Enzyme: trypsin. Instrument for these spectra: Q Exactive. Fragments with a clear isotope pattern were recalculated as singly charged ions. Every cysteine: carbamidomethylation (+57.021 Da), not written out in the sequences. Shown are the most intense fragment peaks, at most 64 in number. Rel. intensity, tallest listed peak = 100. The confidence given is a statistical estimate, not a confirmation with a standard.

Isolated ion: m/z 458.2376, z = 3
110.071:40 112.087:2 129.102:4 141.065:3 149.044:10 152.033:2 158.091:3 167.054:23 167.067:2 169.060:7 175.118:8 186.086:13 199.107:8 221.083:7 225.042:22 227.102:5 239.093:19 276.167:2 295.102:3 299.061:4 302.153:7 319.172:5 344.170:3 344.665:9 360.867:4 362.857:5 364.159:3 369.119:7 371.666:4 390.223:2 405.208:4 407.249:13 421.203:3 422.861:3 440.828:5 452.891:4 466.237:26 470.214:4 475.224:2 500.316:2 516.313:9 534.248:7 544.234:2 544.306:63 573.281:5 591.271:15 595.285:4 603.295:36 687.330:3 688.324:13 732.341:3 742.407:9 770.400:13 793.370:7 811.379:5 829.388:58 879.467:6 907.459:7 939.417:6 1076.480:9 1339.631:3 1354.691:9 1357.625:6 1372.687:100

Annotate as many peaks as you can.
1372.69: parent
544.31: b4
829.39: y7
110.07: H immonium
603.30: y5
466.24: y4
770.40: b6
407.25: b3
516.31: a4
742.41: a6
175.12: y1
199.11: int(PE-CO)
907.46: b7
302.15: y5 2+
879.47: a7
227.10: int(PE)
319.17: y3
811.38: y7-H2O
732.34: y6
158.09: y1-NH3
364.16: int(HPE)
390.22: b3-NH3
112.09: R-NH3 immonium

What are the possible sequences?
IRHHPEHFSGR
Probability correct: 99%
Close rivals: none close

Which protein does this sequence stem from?
Fibronectin (FN1, P02751), residues 1481 to 1491.